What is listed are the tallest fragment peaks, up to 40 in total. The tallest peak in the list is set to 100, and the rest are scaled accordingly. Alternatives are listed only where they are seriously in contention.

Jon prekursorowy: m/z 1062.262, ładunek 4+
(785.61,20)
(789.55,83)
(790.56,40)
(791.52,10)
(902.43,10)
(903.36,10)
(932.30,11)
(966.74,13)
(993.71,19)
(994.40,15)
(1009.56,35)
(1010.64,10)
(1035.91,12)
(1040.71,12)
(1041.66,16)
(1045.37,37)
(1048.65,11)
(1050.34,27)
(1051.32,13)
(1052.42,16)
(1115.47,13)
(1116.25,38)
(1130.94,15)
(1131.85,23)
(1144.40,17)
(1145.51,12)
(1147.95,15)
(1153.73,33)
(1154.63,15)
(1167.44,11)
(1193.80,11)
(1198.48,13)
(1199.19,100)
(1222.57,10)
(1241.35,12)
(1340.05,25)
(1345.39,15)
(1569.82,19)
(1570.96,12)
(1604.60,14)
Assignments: no assignments
Likeliest peptide: unknown

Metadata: Species of origin: Mus musculus. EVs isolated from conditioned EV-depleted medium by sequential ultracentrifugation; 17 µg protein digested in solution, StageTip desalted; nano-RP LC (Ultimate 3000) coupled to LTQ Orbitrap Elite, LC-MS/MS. The sample: strain: 4T1; material: extracellular vesicles; treatment: paclitaxel; time: 72 h; medium: EV-depleted medium with 5% FBS. Measured on LTQ Orbitrap Elite. Fragment masses are of low resolution, good to about 0.5 m/z.